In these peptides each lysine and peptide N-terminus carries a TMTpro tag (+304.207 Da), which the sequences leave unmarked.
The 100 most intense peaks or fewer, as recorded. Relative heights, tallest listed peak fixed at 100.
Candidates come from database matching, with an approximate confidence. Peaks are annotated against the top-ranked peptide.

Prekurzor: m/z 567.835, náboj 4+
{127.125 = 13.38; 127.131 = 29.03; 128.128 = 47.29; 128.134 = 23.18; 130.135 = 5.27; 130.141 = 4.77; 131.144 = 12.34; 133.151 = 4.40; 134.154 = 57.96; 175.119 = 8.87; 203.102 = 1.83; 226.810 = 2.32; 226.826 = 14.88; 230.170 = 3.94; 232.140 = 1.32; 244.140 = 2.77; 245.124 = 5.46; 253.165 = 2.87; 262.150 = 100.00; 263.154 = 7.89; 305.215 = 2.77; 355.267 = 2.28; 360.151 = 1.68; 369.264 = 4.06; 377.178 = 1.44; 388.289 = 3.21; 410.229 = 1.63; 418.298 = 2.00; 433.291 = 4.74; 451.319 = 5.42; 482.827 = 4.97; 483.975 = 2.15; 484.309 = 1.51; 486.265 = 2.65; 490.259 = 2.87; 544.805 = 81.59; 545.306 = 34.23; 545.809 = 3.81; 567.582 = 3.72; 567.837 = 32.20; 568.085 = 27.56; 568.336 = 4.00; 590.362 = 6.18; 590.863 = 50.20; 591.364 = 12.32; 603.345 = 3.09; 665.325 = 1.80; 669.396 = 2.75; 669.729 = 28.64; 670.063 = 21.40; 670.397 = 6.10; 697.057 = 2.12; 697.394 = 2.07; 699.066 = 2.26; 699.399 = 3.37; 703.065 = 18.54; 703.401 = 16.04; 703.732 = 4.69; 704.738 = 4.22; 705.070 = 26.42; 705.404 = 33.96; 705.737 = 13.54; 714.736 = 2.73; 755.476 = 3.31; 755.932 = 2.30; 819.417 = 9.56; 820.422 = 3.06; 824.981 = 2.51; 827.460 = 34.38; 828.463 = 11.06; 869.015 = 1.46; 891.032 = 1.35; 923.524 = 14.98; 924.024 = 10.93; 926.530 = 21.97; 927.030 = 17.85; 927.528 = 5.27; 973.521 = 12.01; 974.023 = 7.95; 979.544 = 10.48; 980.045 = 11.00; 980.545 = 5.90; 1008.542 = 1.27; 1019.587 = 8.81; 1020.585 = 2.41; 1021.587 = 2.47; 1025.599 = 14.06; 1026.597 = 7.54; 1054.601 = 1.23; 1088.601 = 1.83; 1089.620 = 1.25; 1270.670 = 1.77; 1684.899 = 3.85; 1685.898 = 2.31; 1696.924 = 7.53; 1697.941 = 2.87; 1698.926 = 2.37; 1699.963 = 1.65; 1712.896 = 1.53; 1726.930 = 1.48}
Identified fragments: 175.119 -> y(1), 262.150 -> y(2), 377.178 -> y(3), 490.259 -> y(4), 603.345 -> y(5), 819.417 -> y(7), 1088.601 -> y(9), 544.805 -> y(9)++, 369.264 -> b(1)++, 433.291 -> b(2)++, 482.827 -> b(3)++, 590.863 -> b(5)++, 483.975 -> b(7)+++, 669.729 -> b(12)+++, 244.140 -> y(2)-H2O, 245.124 -> y(2)-NH3, 360.151 -> y(3)-NH3, 824.981 -> b(9)-NH3++, 567.837 -> precursor++++, 486.265 -> int(TDLR), 305.215 -> tag ion, 127.125 -> reporter, 127.131 -> reporter, 128.128 -> reporter, 128.134 -> reporter, 130.135 -> reporter, 130.141 -> reporter, 131.144 -> reporter, 133.151 -> reporter, 134.154 -> reporter, 263.154 -> y(2) iso1, 484.309 -> b(7)+++ iso1, 545.306 -> y(9)++ iso1, 545.809 -> y(9)++ iso2, 568.085 -> precursor++++ iso1, 568.336 -> precursor++++ iso2, 591.364 -> b(5)++ iso1, 670.063 -> b(12)+++ iso1, 670.397 -> b(12)+++ iso2, 820.422 -> y(7) iso1
Match: KQVTDLRSELLDSR
Confidence: almost certain
Lower-ranked matches: none found
Cleavages seen: 10 of 13
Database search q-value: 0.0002
Neutral mass: 2267.311 Da
Residues the ladder does not order: T4-D5, L6-R7, S8-E9

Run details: Proteolytic enzyme: trypsin. Acquisition instrument: Orbitrap Fusion Lumos.